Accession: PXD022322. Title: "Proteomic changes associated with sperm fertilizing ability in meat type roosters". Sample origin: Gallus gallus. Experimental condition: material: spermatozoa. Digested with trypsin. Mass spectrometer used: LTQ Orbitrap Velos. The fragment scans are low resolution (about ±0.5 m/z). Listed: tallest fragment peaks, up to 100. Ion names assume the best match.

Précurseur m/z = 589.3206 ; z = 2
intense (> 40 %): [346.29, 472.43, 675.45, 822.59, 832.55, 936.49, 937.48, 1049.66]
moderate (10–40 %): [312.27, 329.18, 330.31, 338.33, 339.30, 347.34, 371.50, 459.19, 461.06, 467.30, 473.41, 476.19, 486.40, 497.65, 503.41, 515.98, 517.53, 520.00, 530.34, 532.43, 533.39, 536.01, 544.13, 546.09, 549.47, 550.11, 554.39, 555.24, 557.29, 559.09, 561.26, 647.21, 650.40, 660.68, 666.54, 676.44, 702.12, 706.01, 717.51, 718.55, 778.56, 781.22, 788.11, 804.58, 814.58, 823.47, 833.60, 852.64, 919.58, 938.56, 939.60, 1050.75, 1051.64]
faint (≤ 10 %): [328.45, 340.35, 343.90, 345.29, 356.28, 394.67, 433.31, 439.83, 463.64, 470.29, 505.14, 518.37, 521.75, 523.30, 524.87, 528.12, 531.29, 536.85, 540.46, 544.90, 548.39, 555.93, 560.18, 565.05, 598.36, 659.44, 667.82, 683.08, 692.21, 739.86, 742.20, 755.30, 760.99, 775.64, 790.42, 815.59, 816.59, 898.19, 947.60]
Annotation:
346.29  y3 +NGR
675.45  y6 +TID
822.59  y7 +F
936.49  y8 +N
1049.66  y9 +L
356.28  b3 +KLN
503.41  b4 +F
717.51  b6 +TI
832.55  b7 +D
338.33  b3-H2O
486.40  b4-NH3
676.44  y6 isotope
823.47  y7 isotope
833.60  b7 isotope
937.48  y8 isotope
Sequence: KLNFTIDNGR, 99%
Modified residues: none
Theoretical neutral mass: 1176.6251 Da
Mass error: +1.3 ppm
Bonds covered: 6 of 9
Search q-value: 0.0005
Protein match: Dynein axonemal heavy chain 17 (DNAH17, A0A8V1ALF6)
Position in protein: 3885-3894
Species: Gallus gallus
Neutral mass: 1176.627 Da
Order taken from the database: T5-I6, N8-R10